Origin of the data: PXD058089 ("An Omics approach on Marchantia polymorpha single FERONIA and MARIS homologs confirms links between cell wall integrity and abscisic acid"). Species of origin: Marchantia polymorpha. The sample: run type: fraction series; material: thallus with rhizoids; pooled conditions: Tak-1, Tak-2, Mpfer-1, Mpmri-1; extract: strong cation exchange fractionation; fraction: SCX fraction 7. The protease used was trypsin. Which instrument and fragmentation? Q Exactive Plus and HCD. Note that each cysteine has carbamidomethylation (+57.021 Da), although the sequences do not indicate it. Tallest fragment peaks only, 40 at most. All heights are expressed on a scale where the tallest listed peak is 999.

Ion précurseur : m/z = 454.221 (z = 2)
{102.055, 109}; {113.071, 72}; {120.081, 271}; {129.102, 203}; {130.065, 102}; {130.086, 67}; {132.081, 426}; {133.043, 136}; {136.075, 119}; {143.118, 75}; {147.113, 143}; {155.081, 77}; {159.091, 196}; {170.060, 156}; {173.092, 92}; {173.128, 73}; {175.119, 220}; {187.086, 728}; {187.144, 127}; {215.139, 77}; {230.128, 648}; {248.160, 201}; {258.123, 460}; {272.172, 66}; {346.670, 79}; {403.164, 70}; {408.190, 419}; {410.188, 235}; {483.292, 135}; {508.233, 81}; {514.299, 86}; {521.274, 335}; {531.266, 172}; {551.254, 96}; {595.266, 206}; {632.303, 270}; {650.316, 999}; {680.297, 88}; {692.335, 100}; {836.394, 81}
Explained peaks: E immonium 102.06, y1-H2O 129.10, y1-NH3 130.09, C(cam) immonium 133.04, y1 147.11, W immonium 159.09, a2 230.13, y2 248.16, b2 258.12, internal EIC 403.16, y3 408.19, y6-NH3++ 410.19, y4 521.27, y5-H2O 632.30, y5 650.32, y6 836.39
Best hit: AWEICTK 99%
Formula: C40H62N10O12S; Calculated mass: 906.4269 Da; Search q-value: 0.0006